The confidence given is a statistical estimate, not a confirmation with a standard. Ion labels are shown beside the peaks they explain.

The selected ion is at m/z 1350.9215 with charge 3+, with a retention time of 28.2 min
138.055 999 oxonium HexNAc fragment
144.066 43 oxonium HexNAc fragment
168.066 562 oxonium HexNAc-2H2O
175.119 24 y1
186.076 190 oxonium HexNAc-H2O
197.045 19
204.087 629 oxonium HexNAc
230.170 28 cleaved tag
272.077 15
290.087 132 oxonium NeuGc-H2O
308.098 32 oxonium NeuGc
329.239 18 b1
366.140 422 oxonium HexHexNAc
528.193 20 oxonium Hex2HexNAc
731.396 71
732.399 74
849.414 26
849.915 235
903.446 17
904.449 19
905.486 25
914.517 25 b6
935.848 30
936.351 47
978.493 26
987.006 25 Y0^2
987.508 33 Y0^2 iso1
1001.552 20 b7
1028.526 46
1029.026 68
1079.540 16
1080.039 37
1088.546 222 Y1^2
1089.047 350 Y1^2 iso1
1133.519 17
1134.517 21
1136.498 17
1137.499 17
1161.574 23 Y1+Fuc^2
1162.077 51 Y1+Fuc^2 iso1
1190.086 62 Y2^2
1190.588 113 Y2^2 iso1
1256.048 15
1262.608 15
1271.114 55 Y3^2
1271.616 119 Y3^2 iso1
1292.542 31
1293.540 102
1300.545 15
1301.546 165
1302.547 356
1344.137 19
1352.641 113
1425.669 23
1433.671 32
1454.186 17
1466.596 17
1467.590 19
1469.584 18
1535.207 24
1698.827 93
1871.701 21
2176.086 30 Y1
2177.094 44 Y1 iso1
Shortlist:
1. [+229.1629]-VLTNQESPYQN[+2075.7299]HTGR as its M+2 isotope	good, 90%
Explained intensity: 69%
Bonds covered: 4 of 14
Protein match: Complement C1q subcomponent subunit A (C1qa, P98086)
Position in protein: 136-150
Protein's organism: Mus musculus
Neutral mass: 4049.743 Da (M+2 peak)

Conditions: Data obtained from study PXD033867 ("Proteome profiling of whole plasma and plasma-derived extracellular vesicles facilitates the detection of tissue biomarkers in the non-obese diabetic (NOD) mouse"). Species: Mus musculus. Experimental condition: strain: NOD; fraction: HiRIEF fraction 02. Digestion enzyme: trypsin. The mass spectrometer used was Q Exactive HF, with HCD as the fragmentation method.